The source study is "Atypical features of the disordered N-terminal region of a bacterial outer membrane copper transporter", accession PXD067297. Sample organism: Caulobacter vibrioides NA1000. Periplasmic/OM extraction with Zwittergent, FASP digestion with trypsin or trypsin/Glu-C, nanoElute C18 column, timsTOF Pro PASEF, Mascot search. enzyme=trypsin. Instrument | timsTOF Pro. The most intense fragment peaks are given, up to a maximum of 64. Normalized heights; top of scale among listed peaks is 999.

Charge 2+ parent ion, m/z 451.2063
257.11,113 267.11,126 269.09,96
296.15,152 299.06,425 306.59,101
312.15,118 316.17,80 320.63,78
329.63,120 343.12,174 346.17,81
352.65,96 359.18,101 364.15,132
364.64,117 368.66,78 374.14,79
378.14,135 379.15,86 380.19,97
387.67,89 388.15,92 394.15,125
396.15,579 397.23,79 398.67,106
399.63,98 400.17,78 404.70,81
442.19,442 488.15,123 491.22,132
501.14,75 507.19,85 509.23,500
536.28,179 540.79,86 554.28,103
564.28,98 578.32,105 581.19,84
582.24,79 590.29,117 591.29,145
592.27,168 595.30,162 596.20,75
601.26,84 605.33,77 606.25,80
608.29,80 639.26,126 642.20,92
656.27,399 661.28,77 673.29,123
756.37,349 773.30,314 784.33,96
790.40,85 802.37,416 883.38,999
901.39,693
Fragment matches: b2 (267.11); b3-H2O (378.14); b3 (396.15); b4-H2O (491.22); b4 (509.23); b5-CH4SO (592.27); b5 (656.27); b6 (784.33)
Suggested sequence: EHEIM[Oxidation]QV
Estimated probability: 98%
PTMs: oxidation on M5 | Elemental formula: C37H60N10O14S | Bond coverage: 5 of 6 | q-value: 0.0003 | Protein: Ribosome-recycling factor (frr, B8GWS0) | Protein positions: 182-188 | Precursor neutral mass: 900.398 Da